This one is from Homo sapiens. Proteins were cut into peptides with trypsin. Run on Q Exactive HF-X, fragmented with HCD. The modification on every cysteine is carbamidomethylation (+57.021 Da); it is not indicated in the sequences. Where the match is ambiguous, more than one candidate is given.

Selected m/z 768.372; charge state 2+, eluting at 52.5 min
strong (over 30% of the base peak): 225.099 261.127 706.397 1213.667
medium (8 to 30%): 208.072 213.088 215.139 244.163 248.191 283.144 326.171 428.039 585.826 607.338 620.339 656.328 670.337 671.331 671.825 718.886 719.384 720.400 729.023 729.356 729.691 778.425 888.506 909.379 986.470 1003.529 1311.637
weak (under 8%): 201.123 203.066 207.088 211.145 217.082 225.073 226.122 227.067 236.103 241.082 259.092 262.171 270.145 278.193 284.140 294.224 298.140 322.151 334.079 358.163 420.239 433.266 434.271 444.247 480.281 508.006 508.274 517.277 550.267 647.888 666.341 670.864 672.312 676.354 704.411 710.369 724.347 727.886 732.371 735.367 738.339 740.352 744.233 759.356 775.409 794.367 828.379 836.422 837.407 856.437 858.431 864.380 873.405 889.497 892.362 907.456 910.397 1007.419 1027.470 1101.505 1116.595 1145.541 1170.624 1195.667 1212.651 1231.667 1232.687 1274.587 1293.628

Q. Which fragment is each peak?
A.
y6	706.397
y7 +S[Phospho]	873.405
y8 +L	986.470
y9 +D	1101.505
y11 +PL	1311.637
y11++	656.328
b2 +SH	225.099
b3 +P	322.151
b5 +LD	550.267
y7-H3PO4	775.409
y8-H3PO4	888.506
y9-H3PO4	1003.529
y10-H3PO4	1116.595
y11-H3PO4	1213.667
y11-H2O	1293.628
y11-H3PO4++	607.338
b2-H2O	207.088
b7-H3PO4	732.371
b8-H2O	909.379
prec-H3PO4++	719.384
prec-H2O++	759.356
internal PL	211.145
internal PLD	326.171

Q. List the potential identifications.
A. SHPLDLS[Phospho]PNVQSR[Label:13C(6)]
Chance of being right: 0.99

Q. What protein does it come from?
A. Arf-GAP with SH3 domain, ANK repeat and PH domain-containing protein 1 (ASAP1, Q9ULH1), residues 1021 to 1033.

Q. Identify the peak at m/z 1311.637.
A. What appears at m/z 1311.637 is y11, namely the last 11 residues (PLDLSPNVQSR), charge 1+.

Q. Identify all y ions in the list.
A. y6, y7, y8, y9 and y11.

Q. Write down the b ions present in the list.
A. b2, b3 and b5.